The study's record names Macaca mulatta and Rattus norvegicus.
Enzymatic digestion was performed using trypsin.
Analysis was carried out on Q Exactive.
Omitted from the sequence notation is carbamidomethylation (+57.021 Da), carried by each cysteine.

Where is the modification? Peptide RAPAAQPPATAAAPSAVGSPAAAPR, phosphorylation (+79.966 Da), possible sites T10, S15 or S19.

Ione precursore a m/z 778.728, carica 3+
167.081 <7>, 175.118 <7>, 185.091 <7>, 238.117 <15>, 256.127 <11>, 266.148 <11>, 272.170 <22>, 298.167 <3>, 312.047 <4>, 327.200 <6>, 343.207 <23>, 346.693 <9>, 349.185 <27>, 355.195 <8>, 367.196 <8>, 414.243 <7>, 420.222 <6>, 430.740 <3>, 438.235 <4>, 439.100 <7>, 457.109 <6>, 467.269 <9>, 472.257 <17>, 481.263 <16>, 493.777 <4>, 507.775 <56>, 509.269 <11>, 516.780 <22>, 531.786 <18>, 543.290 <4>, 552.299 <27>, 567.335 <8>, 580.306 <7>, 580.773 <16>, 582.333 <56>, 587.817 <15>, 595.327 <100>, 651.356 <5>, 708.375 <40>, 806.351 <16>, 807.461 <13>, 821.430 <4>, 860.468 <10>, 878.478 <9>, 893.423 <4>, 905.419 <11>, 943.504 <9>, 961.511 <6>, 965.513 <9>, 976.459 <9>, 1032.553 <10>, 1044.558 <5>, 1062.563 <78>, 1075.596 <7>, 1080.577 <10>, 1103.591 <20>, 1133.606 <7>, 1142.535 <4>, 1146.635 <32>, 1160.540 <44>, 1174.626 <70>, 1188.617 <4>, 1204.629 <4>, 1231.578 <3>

The site is S19: RAPAAQPPATAAAPSAVGS[Phospho]PAAAPR. Evidence: y8 at 806.351, y9 at 905.419 and y10 at 976.459. Fits S19. Does not fit S15. The modification must be on S19, not on T10, to fit b12 2+ at 552.299, y12 at 1160.540 and b13 at 1174.626.

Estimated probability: 99%
Matched peaks: 167.081: internal-PS-H2O; 175.118: y1; 185.091: internal-PS; 238.117: internal-APS-H2O; 256.127: internal-APS; 266.148: internal-PPA; 272.170: y2; 298.167: b6 2+; 343.207: y3; 346.693: b7 2+; 355.195: internal-PSAV; 367.196: internal-PPAT; 414.243: y4; 430.740: b9 2+; 438.235: internal-PPATA; 467.269: b5; 472.257: b10-H2O 2+; 481.263: b10 2+; 507.775: b11-H2O 2+; 509.269: internal-PPATAA; 516.780: b11 2+; 531.786: y12-H3PO4 2+; 543.290: b12-H2O 2+; 552.299: b12 2+; 567.335: a6; 580.773: y12 2+; 582.333: y6; 587.817: b13 2+; 595.327: b6; 651.356: y7-H3PO4; 708.375: y8-H3PO4; 806.351: y8; 821.430: y19-H3PO4 2+; 860.468: b9; 878.478: y10-H3PO4; 905.419: y9; 943.504: b10-H2O; 961.511: b10; 965.513: y11-H3PO4; 976.459: y10; 1032.553: b11; 1062.563: y12-H3PO4; 1075.596: a12; 1103.591: b12; 1133.606: y13-H3PO4; 1142.535: y12-H2O; 1146.635: a13; 1160.540: y12; 1174.626: b13; 1204.629: y14-H3PO4; 1231.578: y13